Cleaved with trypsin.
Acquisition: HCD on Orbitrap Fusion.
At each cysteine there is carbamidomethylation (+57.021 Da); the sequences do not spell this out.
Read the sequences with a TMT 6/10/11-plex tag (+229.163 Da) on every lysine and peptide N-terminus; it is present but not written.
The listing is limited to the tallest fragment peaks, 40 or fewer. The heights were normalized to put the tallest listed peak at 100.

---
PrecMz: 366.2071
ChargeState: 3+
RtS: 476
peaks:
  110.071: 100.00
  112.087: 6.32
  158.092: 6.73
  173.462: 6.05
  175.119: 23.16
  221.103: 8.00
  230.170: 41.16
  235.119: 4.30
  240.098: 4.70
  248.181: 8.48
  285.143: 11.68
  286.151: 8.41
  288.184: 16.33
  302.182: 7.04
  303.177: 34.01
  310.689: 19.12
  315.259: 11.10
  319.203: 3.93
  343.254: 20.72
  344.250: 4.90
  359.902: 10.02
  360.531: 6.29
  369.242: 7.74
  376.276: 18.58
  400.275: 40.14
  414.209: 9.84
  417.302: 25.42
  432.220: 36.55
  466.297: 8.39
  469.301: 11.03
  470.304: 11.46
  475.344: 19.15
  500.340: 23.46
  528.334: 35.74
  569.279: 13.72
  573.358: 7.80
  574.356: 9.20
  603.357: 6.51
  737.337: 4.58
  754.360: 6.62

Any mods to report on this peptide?
No, none.

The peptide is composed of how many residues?
Residues: 7.

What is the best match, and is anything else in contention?
LGQHEQR
Match confidence: confident

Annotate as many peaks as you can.
  175.119 y_1
  303.177 y_2
  432.220 y_3
  569.279 y_4
  285.143 y_4++
  754.360 y_6
  343.254 b_1
  400.275 b_2
  528.334 b_3
  158.092 y_1-NH3
  286.151 y_2-NH3
  414.209 y_3-H2O
  737.337 y_6-NH3
  315.259 a_1
  500.340 a_3
  360.531 precursor-NH3+++
  110.071 H immonium
  112.087 R-NH3 immonium
  230.170 whole tag

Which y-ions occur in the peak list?
y1, y2, y3, y4 and y6.